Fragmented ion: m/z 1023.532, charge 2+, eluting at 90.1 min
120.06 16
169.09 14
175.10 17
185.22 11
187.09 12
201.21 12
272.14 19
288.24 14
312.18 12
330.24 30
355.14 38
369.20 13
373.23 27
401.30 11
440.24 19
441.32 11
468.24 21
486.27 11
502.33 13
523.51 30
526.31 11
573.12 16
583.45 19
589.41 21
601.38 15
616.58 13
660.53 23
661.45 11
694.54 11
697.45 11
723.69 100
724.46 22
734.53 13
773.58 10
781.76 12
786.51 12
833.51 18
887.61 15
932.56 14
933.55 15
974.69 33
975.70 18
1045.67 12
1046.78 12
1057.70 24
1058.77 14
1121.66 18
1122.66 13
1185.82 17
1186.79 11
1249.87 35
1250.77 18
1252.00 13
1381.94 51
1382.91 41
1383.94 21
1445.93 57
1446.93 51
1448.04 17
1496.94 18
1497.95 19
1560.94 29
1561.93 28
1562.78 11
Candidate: DGVTLDPVQM[Oxidation]SNLASTLLR
Estimated probability: 99%
Elemental formula: C86H148N24O31S | Bonds covered: 15 of 18 | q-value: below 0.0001 | Protein: MYND finger domain-containing protein (TGME49_285810, S8GGU2) | Neutral mass: 2045.049 Da
Fragment ions: y1 at 175.10; y2 at 288.24; y3 at 401.30; y4 at 502.33; y5 at 589.41; y6 at 660.53; y7 at 773.58; y8 at 887.61; y9 at 974.69; y10 at 1121.66; y11 at 1249.87; y13 at 1445.93; y13 2+ at 723.69; y14 at 1560.94; b3 at 272.14; b4 at 373.23; b5 at 486.27; b6 at 601.38; b4-H2O at 355.14; b6-H2O at 583.45; y6 iso1 at 661.45; y9 iso1 at 975.70; y10 iso1 at 1122.66; y11 iso1 at 1250.77; y13 iso1 at 1446.93; y14 iso1 at 1561.93

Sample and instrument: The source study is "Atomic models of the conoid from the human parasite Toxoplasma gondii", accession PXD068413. Sampled organism(s): Toxoplasma gondii. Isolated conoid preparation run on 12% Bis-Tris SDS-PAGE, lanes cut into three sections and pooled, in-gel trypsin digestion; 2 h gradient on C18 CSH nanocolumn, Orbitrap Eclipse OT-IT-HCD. Digest: trypsin. The spectra were recorded on Orbitrap Eclipse. The fragment scans are low resolution (about ±0.5 m/z).